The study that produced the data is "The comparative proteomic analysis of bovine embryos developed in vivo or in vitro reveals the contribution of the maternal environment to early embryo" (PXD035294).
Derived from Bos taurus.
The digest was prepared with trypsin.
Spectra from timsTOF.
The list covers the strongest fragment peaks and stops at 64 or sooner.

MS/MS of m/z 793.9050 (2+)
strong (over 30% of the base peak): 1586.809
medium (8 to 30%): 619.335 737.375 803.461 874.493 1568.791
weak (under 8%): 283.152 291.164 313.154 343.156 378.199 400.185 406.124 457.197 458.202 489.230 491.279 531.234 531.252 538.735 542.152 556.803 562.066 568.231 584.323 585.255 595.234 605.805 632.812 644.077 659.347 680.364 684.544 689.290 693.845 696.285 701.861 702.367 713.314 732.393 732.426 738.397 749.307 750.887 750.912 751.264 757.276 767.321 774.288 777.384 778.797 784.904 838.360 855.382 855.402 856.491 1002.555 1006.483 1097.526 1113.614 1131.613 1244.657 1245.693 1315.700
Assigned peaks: y3 291.164, y4 378.199, y5 491.279, y6 619.335, y7 732.426, y8 803.461, y9 874.493, y10 1002.555, y12 1244.657, y13 1315.700, y14^2+ 701.861, b4 343.156, b5 457.197, b6 585.255, b7 713.314, b9 855.402, y9-18 856.491, y11-18^2+ 556.803, b6-17 568.231, b7-17 696.285, b8-17 767.321, b9-17 838.360, precursor-18^2+ 784.904, precursor 1586.809, y14^2+ isotope 702.367
Ranking:
1) SPSANQQAAIQLSSGK (99%)
Modified residues: none
Backbone bonds with an ion: 12 of 15
Organism: Bos taurus
Measured neutral mass: 1585.795 Da
Stretches of unproven order: S1-P2, S14-K16